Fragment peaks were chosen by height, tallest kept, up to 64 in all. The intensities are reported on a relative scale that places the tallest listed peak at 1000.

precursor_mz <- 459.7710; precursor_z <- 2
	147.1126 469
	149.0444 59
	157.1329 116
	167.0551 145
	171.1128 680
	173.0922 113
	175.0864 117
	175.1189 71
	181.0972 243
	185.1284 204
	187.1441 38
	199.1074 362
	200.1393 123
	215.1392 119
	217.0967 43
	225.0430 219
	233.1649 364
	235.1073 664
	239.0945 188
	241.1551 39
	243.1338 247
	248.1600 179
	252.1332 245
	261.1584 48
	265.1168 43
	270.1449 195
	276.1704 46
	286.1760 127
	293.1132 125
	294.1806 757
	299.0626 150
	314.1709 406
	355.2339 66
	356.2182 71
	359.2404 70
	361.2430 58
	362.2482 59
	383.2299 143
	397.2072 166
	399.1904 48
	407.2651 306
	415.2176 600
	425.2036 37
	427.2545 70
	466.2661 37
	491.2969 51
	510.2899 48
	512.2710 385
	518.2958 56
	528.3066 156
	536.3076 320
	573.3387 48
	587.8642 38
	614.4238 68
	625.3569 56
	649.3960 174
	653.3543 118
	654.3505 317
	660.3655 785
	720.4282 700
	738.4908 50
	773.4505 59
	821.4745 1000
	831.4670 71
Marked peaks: 147.1126 is y1+ | 294.1806 is y2+ | 407.2651 is y3+ | 536.3076 is y4+ | 649.3960 is y5+ | 720.4282 is y6+ | 821.4745 is y7+ | 199.1074 is b2+ | 270.1449 is b3+ | 383.2299 is b4+ | 512.2710 is b5+ | 625.3569 is b6+ | 276.1704 is y2-H2O+ | 518.2958 is y4-H2O+ | 181.0972 is b2-H2O+ | 252.1332 is b3-H2O+ | 171.1128 is a2+ | 355.2339 is a4+ | 157.1329 is int AI-CO | 173.0922 is int TA | 185.1284 is int AI | 215.1392 is int IE-CO | 233.1649 is int IF-CO | 243.1338 is int IE | 261.1584 is int IF | 286.1760 is int TAI | 314.1709 is int AIE | 356.2182 is int IEI | 415.2176 is int TAIE | 427.2545 is int AIEI
First choice: PTAIEIFK (strong, 90%)
Formula: C44H71N9O12 | Precursor error: +5.7 ppm | Explained intensity: 66% | Backbone bonds with an ion: 7 of 7 | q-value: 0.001 | Stretches of unproven order: none

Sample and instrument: The proteins were cleaved with trypsin. Mass spectrometer: Q Exactive. Fragmentation method: HCD.